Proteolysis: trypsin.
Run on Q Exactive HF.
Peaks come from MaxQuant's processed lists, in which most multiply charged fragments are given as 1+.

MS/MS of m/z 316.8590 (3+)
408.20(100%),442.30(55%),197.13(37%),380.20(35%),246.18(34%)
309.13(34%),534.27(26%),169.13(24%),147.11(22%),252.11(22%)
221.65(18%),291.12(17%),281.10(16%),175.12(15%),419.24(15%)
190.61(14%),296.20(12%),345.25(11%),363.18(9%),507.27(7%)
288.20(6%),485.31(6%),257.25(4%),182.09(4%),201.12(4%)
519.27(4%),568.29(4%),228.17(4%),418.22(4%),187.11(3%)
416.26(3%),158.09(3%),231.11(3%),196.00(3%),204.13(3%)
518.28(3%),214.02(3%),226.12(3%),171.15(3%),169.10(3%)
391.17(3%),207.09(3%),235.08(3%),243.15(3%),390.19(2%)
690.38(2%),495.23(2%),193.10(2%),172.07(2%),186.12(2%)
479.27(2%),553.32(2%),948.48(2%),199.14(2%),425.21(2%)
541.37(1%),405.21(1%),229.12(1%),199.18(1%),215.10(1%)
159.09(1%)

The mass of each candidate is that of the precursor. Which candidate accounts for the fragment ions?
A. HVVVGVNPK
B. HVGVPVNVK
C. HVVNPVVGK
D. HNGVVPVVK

The answer is D, HNGVVPVVK. Matched fragment ions of the b and y series: 1 for A, 2 for B, 2 for C and 10 for D.

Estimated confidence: confident
Peak labels: 147.11: y(1), 169.13: int(VP-CO), 171.15: int(VV-CO), 172.07: int(NG), 197.13: int(VP), 199.14: int(VV), 221.65: y(4) 2+, 228.17: y(2)-H2O, 235.08: b(2)-NH3, 246.18: y(2), 252.11: b(2), 291.12: b(3)-H2O, 296.20: int(VVP), 309.13: b(3), 345.25: y(3), 380.20: a(4), 390.19: b(4)-H2O, 391.17: b(4)-NH3, 408.20: b(4), 442.30: y(4), 479.27: a(5), 507.27: b(5), 541.37: y(5)